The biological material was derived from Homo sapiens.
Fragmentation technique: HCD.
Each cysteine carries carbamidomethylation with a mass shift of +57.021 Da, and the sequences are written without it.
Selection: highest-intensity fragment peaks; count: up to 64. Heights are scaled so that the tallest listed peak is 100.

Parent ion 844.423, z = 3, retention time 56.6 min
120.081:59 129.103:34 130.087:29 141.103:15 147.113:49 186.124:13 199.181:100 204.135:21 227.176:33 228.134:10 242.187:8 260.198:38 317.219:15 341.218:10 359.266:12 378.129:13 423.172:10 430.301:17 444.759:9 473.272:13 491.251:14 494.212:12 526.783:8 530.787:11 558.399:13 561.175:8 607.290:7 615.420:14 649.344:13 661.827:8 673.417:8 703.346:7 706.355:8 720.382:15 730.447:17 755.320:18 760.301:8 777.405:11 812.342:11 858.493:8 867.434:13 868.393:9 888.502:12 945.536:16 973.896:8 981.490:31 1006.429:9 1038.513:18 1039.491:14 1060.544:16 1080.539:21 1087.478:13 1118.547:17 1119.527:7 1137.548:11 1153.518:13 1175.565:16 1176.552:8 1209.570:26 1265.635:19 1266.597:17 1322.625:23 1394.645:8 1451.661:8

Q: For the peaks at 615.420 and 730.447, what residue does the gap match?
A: The spacing of 115.027 matches aspartate (D), whose residue mass is 115.027.

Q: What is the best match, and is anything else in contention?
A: ILNNGHAFNVEFDDSQDKAVLKG (prob. 99%)

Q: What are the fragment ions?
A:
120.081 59 F immonium
129.103 34 ?
130.087 29 ?
141.103 15 ?
147.113 49 ?
186.124 13 y2-H2O
199.181 100 a2
204.135 21 y2
227.176 33 b2
228.134 10 int(LN)
242.187 8 int(LK)
260.198 38 ?
317.219 15 y3
341.218 10 b3
359.266 12 ?
378.129 13 int(FDD)
423.172 10 int(NNGH)
430.301 17 ?
444.759 9 ?
473.272 13 y9++
491.251 14 b9++
494.212 12 ?
526.783 8 ?
530.787 11 y10++
558.399 13 ?
561.175 8 ?
607.290 7 ?
615.420 14 y6
649.344 13 b6
661.827 8 y12++
673.417 8 ?
703.346 7 b7-NH3
706.355 8 ?
720.382 15 b7
730.447 17 y7
755.320 18 ?
760.301 8 ?
777.405 11 ?
812.342 11 ?
858.493 8 y8
867.434 13 ?
868.393 9 ?
888.502 12 ?
945.536 16 y9
973.896 8 ?
981.490 31 b9
1006.429 9 ?
1038.513 18 ?
1039.491 14 ?
1060.544 16 ?
1080.539 21 ?
1087.478 13 ?
1118.547 17 ?
1119.527 7 ?
1137.548 11 ?
1153.518 13 ?
1175.565 16 ?
1176.552 8 ?
1209.570 26 ?
1265.635 19 ?
1266.597 17 ?
1322.625 23 ?
1394.645 8 ?
1451.661 8 ?

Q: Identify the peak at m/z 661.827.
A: The m/z 661.827 peak is y12++, meaning the last 12 residues (FDDSQDKAVLKG), charge 2+.

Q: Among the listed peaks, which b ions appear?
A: b2, b3, b6, b7 and b9.